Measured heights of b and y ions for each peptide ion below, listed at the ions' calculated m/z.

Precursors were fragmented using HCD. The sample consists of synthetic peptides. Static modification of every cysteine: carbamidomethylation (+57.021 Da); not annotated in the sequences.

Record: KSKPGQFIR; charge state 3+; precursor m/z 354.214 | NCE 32
175.119 589 y1
216.134 141 b2
249.655 26 b5 2+
288.203 154 y2
359.206 282 y6 2+
423.253 38 y7 2+
435.271 346 y3
443.761 64 b8 2+
466.769 26 y8 2+
563.330 115 y4
620.352 320 y5
717.404 999 y6

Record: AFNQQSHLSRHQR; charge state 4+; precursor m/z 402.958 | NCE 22
219.113 100 b2
340.853 10 y8 3+
342.188 10 y5 2+
383.539 10 y9 3+
426.225 60 y10 3+
464.240 999 y11 3+
467.260 30 y7 2+
510.776 100 y8 2+
513.263 310 y12 3+
574.805 200 y9 2+
638.835 60 y10 2+
695.856 20 y11 2+

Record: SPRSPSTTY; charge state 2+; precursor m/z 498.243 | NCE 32
182.081 999 y1
185.092 120 b2
263.143 60 b5 2+
283.129 589 y2
341.193 90 b3
428.225 130 b4
525.278 80 b5
612.310 330 b6
713.358 679 b7
814.405 609 b8

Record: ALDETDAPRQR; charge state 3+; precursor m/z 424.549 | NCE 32
175.119 60 y1
185.128 90 b2
278.669 50 y4 2+
300.155 20 b3
303.178 20 y2
314.188 689 y5 2+
371.701 40 y6 2+
422.225 170 y7 2+
486.746 350 y8 2+
544.260 999 y9 2+
556.331 20 y4
600.802 100 y10 2+
627.369 10 y5

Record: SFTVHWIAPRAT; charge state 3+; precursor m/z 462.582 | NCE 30
120.066 150 y1
235.108 180 b2
444.257 579 y4
476.262 999 y8 2+
515.294 699 y5
525.796 50 y9 2+
576.320 440 y10 2+
628.378 779 y6
649.854 90 y11 2+
758.362 70 b6
814.457 859 y7
951.516 120 y8

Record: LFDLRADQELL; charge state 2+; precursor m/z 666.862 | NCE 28
132.102 120 y1
245.186 260 y2
261.160 160 b2
374.229 10 y3
376.187 70 b3
480.251 80 b8 2+
502.287 20 y4
544.772 569 b9 2+
601.314 120 b10 2+
610.320 50 y10 2+
645.372 50 b5
716.409 30 b6
831.436 70 b7
844.452 30 y7
957.536 30 y8
959.495 150 b8
1072.563 190 y9
1088.537 999 b9
1201.621 150 b10
1219.632 40 y10

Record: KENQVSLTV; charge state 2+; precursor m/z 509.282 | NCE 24
118.086 320 y1
219.134 769 y2
300.161 20 b5 2+
332.218 50 y3
343.677 50 b6 2+
372.188 20 b3
400.219 40 b7 2+
419.250 70 y4
450.743 460 b8 2+
518.318 30 y5
599.315 290 b5
686.347 190 b6
799.431 999 b7
900.479 480 b8

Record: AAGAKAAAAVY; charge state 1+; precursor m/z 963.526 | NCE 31
143.081 20 b2
200.103 160 b3
271.140 390 b4
399.235 420 b5
470.272 979 b6
541.309 999 b7
612.346 809 b8
683.383 829 b9
693.393 100 y7
764.430 70 y8
782.452 729 b10
821.452 30 y9

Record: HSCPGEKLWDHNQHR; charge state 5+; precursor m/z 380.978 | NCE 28
156.593 60 y2 2+
175.119 699 y1
225.098 779 b2
231.118 90 y5 3+
241.594 50 b4 2+
312.178 250 y2
346.173 829 y5 2+
369.181 70 y8 3+
385.129 999 b3
403.686 509 y6 2+
404.182 280 b10 3+
411.879 250 y9 3+
440.236 340 y3
454.894 80 y10 3+
455.216 120 b8 2+
473.901 899 y11 3+
487.882 50 b12 3+
496.726 819 y7 2+
506.252 589 y12 3+
539.203 50 b5
548.256 50 b9 2+
553.268 909 y8 2+
554.279 849 y4
617.315 350 y9 2+
668.246 70 b6
691.338 310 y5
710.347 240 y11 2+
806.365 300 y6
992.445 160 y7

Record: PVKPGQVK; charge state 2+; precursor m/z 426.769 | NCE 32
147.113 130 y1
197.128 250 b2
246.181 50 y2
264.661 20 y5 2+
325.223 60 b3
328.708 80 y6 2+
374.240 40 y3
431.261 90 y4
528.314 999 y5
607.356 20 b6
656.409 559 y6
755.477 170 y7

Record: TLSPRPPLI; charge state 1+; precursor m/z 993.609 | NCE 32
302.171 40 b3
342.239 60 y3
439.292 999 y4
555.325 779 b5
692.445 160 y6
779.477 30 y7
862.515 60 b8